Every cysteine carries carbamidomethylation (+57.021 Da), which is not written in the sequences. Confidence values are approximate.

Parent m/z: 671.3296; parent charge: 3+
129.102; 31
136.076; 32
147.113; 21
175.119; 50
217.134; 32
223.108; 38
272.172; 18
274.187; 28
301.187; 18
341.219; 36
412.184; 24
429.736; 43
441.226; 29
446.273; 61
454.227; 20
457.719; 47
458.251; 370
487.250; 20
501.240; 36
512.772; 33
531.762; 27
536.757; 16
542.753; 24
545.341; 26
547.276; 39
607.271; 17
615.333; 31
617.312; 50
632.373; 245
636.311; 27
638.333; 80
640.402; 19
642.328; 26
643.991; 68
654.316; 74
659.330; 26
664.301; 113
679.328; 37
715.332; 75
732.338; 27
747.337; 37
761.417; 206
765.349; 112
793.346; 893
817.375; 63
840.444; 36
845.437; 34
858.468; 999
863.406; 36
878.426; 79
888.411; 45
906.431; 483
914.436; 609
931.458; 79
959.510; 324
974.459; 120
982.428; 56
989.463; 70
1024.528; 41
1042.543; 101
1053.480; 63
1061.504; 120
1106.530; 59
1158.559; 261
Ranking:
* NRETYEIM[Oxidation]TPESVGLTR - near certain, 99%
Formula: C84H138N24O31S; Monoisotopic mass: 2010.9681 Da; Precursor mass error: -0.5 ppm; Cleavages seen: 11 of 16; Protein match: 2-isopropylmalate synthase (PPAR00522_LOCUS18002, A0A7S0VD69); Precursor neutral mass: 2010.967 Da
Labelled peaks: 136.076 immonium Y, 175.119 y1, 429.736 y8^2, 446.273 y4, 501.240 b4, 545.341 y5, 632.373 y6, 636.311 a5, 664.301 b5, 761.417 y7, 765.349 a6, 793.346 b6, 840.444 y8-18, 858.468 y8, 888.411 b7-18, 906.431 b7, 959.510 y9, 989.463 b8-64, 1053.480 b8, 1106.530 y10

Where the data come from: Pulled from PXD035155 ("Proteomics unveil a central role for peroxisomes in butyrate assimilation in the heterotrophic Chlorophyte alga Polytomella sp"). The sample material stems from Polytomella sp. SAG 198.80. Conditions of this sample: strain: SAG 198.80; material: cells; medium: HAP medium with acetate (1 gC/L); time: exponential growth phase. enzyme=trypsin. Spectrometer: Q Exactive HF.